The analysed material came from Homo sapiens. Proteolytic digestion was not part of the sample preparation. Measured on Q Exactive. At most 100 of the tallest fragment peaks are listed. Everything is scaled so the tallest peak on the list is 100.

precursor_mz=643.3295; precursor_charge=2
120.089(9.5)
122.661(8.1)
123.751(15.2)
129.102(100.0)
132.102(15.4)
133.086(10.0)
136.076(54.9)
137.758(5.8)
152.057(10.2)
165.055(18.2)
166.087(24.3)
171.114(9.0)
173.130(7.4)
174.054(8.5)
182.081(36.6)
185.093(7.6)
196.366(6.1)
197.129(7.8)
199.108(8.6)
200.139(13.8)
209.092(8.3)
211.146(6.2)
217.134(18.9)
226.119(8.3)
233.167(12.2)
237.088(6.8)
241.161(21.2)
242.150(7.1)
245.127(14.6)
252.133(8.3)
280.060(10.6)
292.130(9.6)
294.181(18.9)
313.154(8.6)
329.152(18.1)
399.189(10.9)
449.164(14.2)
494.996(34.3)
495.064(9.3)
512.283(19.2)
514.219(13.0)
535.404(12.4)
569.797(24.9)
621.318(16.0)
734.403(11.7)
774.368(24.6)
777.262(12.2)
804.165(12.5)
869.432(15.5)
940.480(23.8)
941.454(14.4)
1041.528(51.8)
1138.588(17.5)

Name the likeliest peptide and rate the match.
FPTAEDIFAKF [99%]

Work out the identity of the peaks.
166.09 -> y1; 217.13 -> a2; 245.13 -> b2; 294.18 -> y2; 399.19 -> internal PTAE; 512.28 -> y4; 514.22 -> internal PTAED; 569.80 -> y10²⁺; 774.37 -> b7; 869.43 -> y7; 940.48 -> y8; 1041.53 -> y9; 1138.59 -> y10

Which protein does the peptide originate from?
Mediator of RNA polymerase II transcription subunit 12 (MED12, Q93074), residues 823 to 833.

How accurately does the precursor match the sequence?
We calculate m/z 643.3268, so the error is +4.2 ppm.

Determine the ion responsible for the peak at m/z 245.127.
m/z: 245.127 | Ion: b2 | Description: the first 2 residues (FP), charge 1+